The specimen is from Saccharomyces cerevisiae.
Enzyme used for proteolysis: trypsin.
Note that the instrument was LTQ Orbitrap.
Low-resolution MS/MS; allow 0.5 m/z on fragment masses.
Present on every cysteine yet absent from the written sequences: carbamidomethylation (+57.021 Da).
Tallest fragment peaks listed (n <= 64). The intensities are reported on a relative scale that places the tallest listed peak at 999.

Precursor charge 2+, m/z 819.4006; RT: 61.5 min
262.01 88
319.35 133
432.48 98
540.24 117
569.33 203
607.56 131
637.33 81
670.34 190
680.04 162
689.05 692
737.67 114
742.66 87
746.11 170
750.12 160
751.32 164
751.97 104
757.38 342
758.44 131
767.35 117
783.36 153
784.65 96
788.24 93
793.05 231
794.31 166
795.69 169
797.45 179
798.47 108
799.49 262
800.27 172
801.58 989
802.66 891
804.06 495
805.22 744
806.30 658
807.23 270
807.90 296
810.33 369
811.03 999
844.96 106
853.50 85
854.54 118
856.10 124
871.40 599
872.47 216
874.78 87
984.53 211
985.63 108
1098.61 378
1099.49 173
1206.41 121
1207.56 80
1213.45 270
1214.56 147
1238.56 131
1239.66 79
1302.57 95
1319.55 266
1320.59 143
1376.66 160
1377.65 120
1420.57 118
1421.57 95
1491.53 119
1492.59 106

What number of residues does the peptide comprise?
Number of residues: 14.

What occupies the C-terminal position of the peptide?
Lysine, written K.

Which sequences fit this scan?
FNYDNLNSTHLTAK
Reliability: 0.99

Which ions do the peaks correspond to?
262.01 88 b2
319.35 133 ?
432.48 98 ?
540.24 117 b4
569.33 203 y5
607.56 131 y11++
637.33 81 b5-NH3
670.34 190 y6
680.04 162 ?
689.05 692 y12++
737.67 114 ?
742.66 87 ?
746.11 170 ?
750.12 160 ?
751.32 164 ?
751.97 104 ?
757.38 342 y7
758.44 131 y7 M+1
767.35 117 b6
783.36 153 ?
784.65 96 ?
788.24 93 ?
793.05 231 ?
794.31 166 ?
795.69 169 ?
797.45 179 ?
798.47 108 ?
799.49 262 ?
800.27 172 ?
801.58 989 ?
802.66 891 ?
804.06 495 ?
805.22 744 ?
806.30 658 ?
807.23 270 ?
807.90 296 ?
810.33 369 parent-H2O++
811.03 999 ?
844.96 106 ?
853.50 85 ?
854.54 118 ?
856.10 124 ?
871.40 599 y8
872.47 216 y8 M+1
874.78 87 ?
984.53 211 y9
985.63 108 y9 M+1
1098.61 378 y10
1099.49 173 y10 M+1
1206.41 121 b10
1207.56 80 b10 M+1
1213.45 270 y11
1214.56 147 y11 M+1
1238.56 131 ?
1239.66 79 ?
1302.57 95 b11-NH3
1319.55 266 b11
1320.59 143 b11 M+1
1376.66 160 y12
1377.65 120 y12 M+1
1420.57 118 b12
1421.57 95 b12 M+1
1491.53 119 b13
1492.59 106 b13 M+1

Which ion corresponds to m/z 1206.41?
The peak at m/z 1206.41 belongs to b10, i.e. the first 10 residues (FNYDNLNSTH), charge 1+.

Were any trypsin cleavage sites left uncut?
Missed sites: 0.

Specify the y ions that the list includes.
y5, y6, y7, y8, y9, y10, y11 and y12.

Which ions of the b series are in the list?
b2, b4, b6, b10, b11, b12 and b13.